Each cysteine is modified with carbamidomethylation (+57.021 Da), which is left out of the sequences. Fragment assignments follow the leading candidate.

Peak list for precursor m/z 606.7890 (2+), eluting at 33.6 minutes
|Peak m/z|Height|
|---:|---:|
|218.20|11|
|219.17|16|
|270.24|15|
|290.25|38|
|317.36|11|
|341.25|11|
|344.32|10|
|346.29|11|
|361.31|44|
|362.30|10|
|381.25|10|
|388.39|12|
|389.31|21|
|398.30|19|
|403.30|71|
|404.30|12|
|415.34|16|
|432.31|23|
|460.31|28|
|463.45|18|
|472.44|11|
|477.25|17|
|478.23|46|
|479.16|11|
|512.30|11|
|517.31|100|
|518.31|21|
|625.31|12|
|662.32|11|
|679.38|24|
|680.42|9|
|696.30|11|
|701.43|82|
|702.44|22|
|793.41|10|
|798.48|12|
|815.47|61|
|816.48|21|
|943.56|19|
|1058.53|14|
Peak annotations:
346.29 y3 +GNR
403.30 y4 +G
517.31 y5 +N
701.43 y7 +LA
815.47 y8 +N
943.56 y9 +Q
472.44 y9(2+)
1058.53 y10 +D
270.24 b3 +GPD
398.30 b4 +Q
512.30 b5 +N
625.31 b6 +L
696.30 b7 +A
798.48 y8-NH3
381.25 b4-NH3
679.38 b7-NH3
793.41 b8-NH3
404.30 y4+i
518.31 y5+i
680.42 b7-NH3+i
702.44 y7+i
816.48 y8+i
Candidate sequences: {"GPDQNLANGGNR": 0.99}
PTMs: none | Precursor mass error: -0.7 ppm | Explained intensity: 62% | Backbone bonds with an ion: 8 of 11 | Precursor neutral mass: 1211.563 Da | Stretches of unproven order: G1-P2, G10-R12

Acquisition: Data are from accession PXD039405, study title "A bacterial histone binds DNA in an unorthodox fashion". The sample: organism: Bdellovibrio bacteriovorus; material: cells; extract: sucrose gradient top fraction (soluble cytosolic proteins); method: LTQ Orbitrap Velos, CID, 120 min stepped gradient. Proteolysis was carried out with trypsin. Fragmentation | CID. MS2 resolution: low (0.5 m/z tolerance).